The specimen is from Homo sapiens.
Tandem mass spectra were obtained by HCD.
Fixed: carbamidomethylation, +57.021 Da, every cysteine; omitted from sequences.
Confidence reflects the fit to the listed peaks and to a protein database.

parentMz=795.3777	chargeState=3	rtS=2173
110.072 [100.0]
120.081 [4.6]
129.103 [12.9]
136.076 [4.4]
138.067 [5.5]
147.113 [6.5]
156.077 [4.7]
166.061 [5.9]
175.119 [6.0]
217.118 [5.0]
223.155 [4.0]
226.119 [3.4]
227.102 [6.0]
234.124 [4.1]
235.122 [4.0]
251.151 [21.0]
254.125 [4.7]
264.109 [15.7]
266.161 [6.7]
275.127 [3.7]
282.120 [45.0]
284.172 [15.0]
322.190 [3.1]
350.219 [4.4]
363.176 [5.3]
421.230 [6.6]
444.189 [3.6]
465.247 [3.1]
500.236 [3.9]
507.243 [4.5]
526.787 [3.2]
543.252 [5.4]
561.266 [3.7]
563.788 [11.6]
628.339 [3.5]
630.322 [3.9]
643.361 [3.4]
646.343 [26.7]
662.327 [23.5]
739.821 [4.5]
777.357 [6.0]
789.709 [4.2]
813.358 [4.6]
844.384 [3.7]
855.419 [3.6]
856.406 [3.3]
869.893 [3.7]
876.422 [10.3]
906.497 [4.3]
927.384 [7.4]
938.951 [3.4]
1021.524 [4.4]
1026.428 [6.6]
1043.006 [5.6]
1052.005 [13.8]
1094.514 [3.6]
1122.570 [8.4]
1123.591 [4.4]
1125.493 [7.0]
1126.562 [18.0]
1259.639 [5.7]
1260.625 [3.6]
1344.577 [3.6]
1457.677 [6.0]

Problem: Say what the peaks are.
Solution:
147.113	y1
284.172	y2
421.230	y3
646.343	y5
906.497	y7
1021.524	y8
1122.570	y9
1259.639	y10
630.322	y10^2
938.951	y16^2
1052.005	y18^2
282.120	b3
1026.428	b10
1125.493	b11
739.821	b14^2
813.358	b15^2
869.893	b16^2
129.103	y1-H2O
266.161	y2-H2O
1043.006	y18-H2O^2
264.109	b3-H2O
254.125	a3
789.709	precursor-NH3^3
226.119	int. PQ
227.102	int. PE
235.122	int. HP
275.127	int. HH
363.176	int. PQH
500.236	int. PQHH
110.072	Imm-H
120.081	Imm-F

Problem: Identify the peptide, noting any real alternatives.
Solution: SGHPEFEAGNVHTDFIPQHHK 99%

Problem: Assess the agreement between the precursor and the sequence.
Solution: From the calculated m/z, 795.3771, an error of +0.8 ppm follows.

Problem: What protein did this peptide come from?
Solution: Methylcrotonoyl-CoA carboxylase subunit alpha, mitochondrial (MCCC1, Q96RQ3), residues 474 to 494.

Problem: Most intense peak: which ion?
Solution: The signal at m/z 110.072 is annotated Imm-H: the immonium ion of histidine.